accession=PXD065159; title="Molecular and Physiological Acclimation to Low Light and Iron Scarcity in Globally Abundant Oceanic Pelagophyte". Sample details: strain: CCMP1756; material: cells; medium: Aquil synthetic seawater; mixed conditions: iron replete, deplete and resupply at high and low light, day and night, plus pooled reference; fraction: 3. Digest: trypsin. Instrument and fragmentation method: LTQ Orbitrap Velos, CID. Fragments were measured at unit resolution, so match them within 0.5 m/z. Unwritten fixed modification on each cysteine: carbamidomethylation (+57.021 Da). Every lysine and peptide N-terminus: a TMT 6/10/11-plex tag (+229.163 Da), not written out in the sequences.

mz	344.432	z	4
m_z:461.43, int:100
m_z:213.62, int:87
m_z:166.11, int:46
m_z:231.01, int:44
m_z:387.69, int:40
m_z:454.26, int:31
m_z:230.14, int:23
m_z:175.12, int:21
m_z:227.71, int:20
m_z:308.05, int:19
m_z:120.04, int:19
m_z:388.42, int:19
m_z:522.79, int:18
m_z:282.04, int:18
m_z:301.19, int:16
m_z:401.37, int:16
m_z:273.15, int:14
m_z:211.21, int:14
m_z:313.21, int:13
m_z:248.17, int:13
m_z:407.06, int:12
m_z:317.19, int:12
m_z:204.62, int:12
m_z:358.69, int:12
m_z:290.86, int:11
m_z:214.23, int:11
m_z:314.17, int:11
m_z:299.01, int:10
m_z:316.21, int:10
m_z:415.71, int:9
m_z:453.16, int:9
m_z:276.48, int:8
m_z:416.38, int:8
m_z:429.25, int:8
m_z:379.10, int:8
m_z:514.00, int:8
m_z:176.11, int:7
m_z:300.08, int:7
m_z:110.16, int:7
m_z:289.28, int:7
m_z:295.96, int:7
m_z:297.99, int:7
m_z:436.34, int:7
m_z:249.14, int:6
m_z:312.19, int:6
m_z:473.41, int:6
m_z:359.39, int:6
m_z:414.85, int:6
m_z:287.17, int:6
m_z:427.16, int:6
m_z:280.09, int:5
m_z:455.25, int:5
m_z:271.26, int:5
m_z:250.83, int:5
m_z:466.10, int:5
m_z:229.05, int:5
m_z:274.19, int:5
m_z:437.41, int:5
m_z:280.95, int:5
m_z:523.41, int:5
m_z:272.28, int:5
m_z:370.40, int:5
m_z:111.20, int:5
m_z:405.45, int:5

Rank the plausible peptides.
SHFDNVDRR
Confidence: very high, 99%
Could also be: none in contention

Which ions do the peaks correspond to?
y7++ at 461.43, y2++ at 166.11, y6++ at 387.69, b2 at 454.26, y1 at 175.12, b2++ at 227.71, y7+++ at 308.05, F immonium at 120.04, b7++ at 522.79, b3++ at 301.19, y4++ at 273.15, y2-H2O at 313.21, b1 at 317.19, b4++ at 358.69, b5++ at 415.71, H immonium at 110.16, b2 M+1 at 455.25

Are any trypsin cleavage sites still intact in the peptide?
It contains 1, located after R8.

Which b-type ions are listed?
b1, b2, b3, b4, b5 and b7.

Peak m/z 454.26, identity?
m/z 454.26 is assigned as b2, that is, the first 2 residues (SH), charge 1+.